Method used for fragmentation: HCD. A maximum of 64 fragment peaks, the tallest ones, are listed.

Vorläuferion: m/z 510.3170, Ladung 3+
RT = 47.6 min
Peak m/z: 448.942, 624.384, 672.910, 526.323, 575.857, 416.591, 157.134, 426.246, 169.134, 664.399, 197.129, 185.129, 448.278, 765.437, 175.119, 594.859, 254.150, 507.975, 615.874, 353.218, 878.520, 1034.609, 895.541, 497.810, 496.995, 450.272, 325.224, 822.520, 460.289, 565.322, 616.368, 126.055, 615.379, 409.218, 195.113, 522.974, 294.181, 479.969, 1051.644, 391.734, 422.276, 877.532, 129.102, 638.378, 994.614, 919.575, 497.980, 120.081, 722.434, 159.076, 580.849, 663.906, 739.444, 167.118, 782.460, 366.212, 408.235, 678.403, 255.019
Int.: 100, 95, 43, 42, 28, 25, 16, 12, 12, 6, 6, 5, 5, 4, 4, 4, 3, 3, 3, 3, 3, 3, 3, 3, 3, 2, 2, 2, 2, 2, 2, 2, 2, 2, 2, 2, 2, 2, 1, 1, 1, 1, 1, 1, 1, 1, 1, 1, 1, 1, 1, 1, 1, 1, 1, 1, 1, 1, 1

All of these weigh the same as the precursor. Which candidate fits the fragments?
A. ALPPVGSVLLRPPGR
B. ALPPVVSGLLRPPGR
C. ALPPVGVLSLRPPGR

ALPPVGVLSLRPPGR, listed as C.

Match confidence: firm
Ions assigned: 448.942 -> y13+++, 624.384 -> y12++, 672.910 -> y13++, 526.323 -> y10++, 575.857 -> y11++, 416.591 -> y12+++, 157.134 -> a2, 426.246 -> y4, 169.134 -> internal PV-CO, 664.399 -> y13-NH3++, 197.129 -> internal PV, 185.129 -> b2, 448.278 -> y8++, 765.437 -> y7-NH3, 175.119 -> y1, 254.150 -> internal PVG, 615.874 -> y12-NH3++, 353.218 -> internal PVGV, 878.520 -> y8-NH3, 1034.609 -> y10-NH3, 895.541 -> y8, 497.810 -> y9++, 450.272 -> internal PPVGV, 460.289 -> b5-H2O, 565.322 -> y5-NH3, 615.379 -> y12-H2O++, 409.218 -> y4-NH3, 195.113 -> internal PP, 294.181 -> internal PPV, 1051.644 -> y10, 391.734 -> y7++, 877.532 -> y8-H2O, 994.614 -> y9, 663.906 -> y13-H2O++, 167.118 -> b2-H2O, 782.460 -> y7, 408.235 -> y4-H2O, 678.403 -> y6-NH3